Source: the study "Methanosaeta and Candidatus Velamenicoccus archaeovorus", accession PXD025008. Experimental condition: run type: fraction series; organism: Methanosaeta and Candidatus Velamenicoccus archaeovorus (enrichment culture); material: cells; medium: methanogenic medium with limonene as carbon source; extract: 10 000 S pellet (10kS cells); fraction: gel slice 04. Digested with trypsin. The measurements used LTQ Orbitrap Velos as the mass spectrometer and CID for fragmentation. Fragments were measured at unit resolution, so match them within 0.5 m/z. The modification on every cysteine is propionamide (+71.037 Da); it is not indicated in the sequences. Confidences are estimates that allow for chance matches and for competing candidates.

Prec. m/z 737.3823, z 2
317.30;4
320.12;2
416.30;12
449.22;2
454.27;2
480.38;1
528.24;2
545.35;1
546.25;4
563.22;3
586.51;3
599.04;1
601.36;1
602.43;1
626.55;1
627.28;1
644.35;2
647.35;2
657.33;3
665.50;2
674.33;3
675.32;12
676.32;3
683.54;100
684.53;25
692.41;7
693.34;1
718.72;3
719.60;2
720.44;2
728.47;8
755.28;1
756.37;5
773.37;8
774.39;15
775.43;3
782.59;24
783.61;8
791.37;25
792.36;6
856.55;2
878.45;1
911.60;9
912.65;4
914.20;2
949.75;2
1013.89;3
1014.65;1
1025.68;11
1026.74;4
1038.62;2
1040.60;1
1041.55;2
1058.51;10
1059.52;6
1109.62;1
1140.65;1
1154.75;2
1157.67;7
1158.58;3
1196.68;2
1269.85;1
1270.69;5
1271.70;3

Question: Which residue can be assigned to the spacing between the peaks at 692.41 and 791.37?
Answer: They sit 98.96 apart, and that matches valine (V) (residue mass 99.07).

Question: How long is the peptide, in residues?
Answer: It has 14 residues.

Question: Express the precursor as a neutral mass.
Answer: 1472.750 Da, where the mass equals 2 times (m/z − 1.00728).

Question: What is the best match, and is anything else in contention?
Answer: FGDENEVPGIVLGK, probability 0.99

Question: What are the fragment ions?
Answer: {"317.30": "y3 +LGK", "416.30": "y4 +V", "586.51": "y6 +GI", "683.54": "y7 +P", "782.59": "y8 +V", "911.60": "y9 +E", "1025.68": "y10 +N", "449.22": "b4", "563.22": "b5 +N", "692.41": "b6 +E", "791.37": "b7 +V", "1058.51": "b10 +PGI", "1157.67": "b11 +V", "1270.69": "b12 +L", "546.25": "b5-NH3", "674.33": "b6-H2O", "675.32": "b6-NH3", "773.37": "b7-H2O", "774.39": "b7-NH3", "728.47": "prec-H2O++", "676.32": "b6-NH3 iso1", "684.53": "y7 iso1", "693.34": "b6 iso1", "775.43": "b7-NH3 iso1", "783.61": "y8 iso1", "792.36": "b7 iso1", "912.65": "y9 iso1", "1026.74": "y10 iso1", "1059.52": "b10 iso1", "1158.58": "b11 iso1", "1271.70": "b12 iso1"}

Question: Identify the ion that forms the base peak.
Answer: m/z 683.54 = y7; the last 7 residues (PGIVLGK), charge 1+.

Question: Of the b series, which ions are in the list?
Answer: b4, b5, b6, b7, b10, b11 and b12.